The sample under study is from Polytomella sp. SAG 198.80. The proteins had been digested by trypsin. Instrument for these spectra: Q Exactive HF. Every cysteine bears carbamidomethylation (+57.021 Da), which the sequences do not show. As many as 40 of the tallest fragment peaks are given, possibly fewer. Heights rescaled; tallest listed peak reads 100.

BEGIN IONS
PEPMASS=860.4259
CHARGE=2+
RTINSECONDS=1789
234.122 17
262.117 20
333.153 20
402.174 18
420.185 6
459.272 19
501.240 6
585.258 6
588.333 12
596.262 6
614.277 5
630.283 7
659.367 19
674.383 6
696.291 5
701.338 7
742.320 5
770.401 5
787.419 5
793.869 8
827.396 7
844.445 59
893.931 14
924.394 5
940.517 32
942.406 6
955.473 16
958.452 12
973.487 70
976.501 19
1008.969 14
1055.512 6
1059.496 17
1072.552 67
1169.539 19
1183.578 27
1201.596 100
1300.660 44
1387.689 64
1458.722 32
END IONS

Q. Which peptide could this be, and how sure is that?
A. NFASVEVEGQAEQALK
Reliability: firm, 99%

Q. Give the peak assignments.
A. 234.122 (a2), 262.117 (b2), 333.153 (b3), 402.174 (b4-H2O), 420.185 (b4), 501.240 (b5-H2O), 588.333 (y5), 630.283 (b6-H2O), 659.367 (y6), 770.401 (y7-NH3), 787.419 (y7), 844.445 (y8), 955.473 (y9-H2O), 973.487 (y9), 1072.552 (y10), 1183.578 (y11-H2O), 1201.596 (y11), 1300.660 (y12), 1387.689 (y13), 1458.722 (y14)

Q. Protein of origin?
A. Uncharacterized protein (PPAR00522_LOCUS7895, A0A7S0YI07, Polytomella parva), residues 74 to 89.

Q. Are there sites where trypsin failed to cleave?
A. Missed sites: 0.

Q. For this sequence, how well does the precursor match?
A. Referenced to the computed m/z of 860.4310, the error is -6.0 ppm.

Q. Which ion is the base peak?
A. The signal at m/z 1201.596 corresponds to y11, namely the last 11 residues (EVEGQAEQALK), charge 1+.